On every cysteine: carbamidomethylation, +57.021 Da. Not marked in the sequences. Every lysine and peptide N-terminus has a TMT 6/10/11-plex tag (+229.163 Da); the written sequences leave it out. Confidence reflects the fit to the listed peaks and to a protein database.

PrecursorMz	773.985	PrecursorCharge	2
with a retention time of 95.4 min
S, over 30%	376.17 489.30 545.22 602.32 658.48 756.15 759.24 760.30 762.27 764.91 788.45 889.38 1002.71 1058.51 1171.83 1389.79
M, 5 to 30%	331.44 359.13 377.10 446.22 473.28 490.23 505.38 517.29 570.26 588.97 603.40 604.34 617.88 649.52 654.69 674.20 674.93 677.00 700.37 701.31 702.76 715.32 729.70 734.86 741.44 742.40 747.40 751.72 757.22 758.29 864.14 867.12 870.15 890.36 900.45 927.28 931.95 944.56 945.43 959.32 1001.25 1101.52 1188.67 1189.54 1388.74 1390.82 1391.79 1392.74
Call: ESVLTWLLK - 99%
Elemental formula: C68[13C]8H125N13[15N]2O18; Share of listed intensity explained: 49%; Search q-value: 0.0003; Protein: Kinesin-like protein KIF14 (KIF14, Q15058); Location: 655-663; Protein's organism: Homo sapiens; Measured neutral mass: 1545.955 Da; Order not shown by the fragments: none
Fragment matches: [(359.13, "b1"), (376.17, "y1"), (377.10, "y1 isotope"), (446.22, "b2"), (489.30, "y2"), (490.23, "y2 isotope"), (517.29, "a3"), (545.22, "b3"), (602.32, "y3"), (603.40, "y3 isotope"), (741.44, "b5-H2O"), (742.40, "b5-H2O isotope"), (759.24, "b5"), (764.91, "precursor-H2O++"), (788.45, "y4"), (889.38, "y5"), (890.36, "y5 isotope"), (945.43, "b6"), (1002.71, "y6"), (1058.51, "b7"), (1101.52, "y7"), (1188.67, "y8"), (1189.54, "y8 isotope")]

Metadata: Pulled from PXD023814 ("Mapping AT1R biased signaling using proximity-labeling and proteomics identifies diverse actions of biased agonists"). Origin (species): Homo sapiens. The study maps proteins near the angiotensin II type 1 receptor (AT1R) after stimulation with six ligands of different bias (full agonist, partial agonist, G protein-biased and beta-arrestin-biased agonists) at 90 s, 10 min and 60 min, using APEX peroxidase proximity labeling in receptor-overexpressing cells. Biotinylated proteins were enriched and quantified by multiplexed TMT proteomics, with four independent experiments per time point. Recorded for this sample: material: cells (streptavidin-enriched proximity-labeled proteins); genotype: doxycycline-inducible AT1R-APEX overexpression; extract: biotin-streptavidin enrichment; method: TMT multiplexed labeling, Orbitrap. The proteins were cleaved with trypsin. Precursor fragmentation: CID. Fragments were measured at unit resolution, so match them within 0.5 m/z.